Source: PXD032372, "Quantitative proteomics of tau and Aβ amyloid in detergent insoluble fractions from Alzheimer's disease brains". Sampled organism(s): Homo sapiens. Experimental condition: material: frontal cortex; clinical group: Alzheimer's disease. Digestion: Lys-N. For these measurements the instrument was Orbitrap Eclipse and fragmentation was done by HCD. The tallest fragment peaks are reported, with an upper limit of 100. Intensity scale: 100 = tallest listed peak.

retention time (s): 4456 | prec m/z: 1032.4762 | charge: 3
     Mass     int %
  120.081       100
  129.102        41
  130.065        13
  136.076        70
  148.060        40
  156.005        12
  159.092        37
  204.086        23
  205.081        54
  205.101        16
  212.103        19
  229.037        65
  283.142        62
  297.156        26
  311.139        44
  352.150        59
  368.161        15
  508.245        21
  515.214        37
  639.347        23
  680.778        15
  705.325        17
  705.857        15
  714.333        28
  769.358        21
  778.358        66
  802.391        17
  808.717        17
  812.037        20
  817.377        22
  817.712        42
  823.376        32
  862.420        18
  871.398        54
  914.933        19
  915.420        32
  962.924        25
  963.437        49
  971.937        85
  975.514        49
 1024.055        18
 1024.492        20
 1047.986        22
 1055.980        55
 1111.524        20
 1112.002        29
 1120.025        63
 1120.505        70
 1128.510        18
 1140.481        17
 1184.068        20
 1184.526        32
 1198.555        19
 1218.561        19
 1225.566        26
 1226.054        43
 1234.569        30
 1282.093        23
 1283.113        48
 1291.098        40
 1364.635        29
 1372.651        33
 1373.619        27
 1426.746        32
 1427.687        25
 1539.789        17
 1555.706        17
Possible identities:
  KC(+57.02)QVKDHEDSSLQWSNPAQQTLYFGE - strong
Mass error: -0.7 ppm; Taxon: Homo sapiens; Measured neutral mass: 3094.407 Da
Explained peaks:
120.081 → imm(F)
971.937 → b(16) 2+
136.076 → imm(Y)
778.358 → b(13) 2+
1120.025 → b(19) 2+
283.142 → int. NPA
352.150 → y(3)
1055.980 → b(18) 2+
871.398 → b(14) 2+
205.081 → y(2)
963.437 → b(16)-NH3 2+
311.139 → int. YF
1226.054 → b(21)-NH3 2+
1291.098 → b(22) 2+
148.060 → y(1)
159.092 → imm(W)
515.214 → y(4)
1372.651 → b(23) 2+
1234.569 → b(21) 2+
714.333 → b(12) 2+
1225.566 → b(21)-H2O 2+
297.156 → int. PAQ
962.924 → b(16)-H2O 2+
639.347 → int. PAQQTL
1282.093 → b(22)-H2O 2+
769.358 → b(13)-H2O 2+
212.103 → int. NP
1555.706 → b(13)
705.325 → b(12)-H2O 2+
368.161 → int. YFG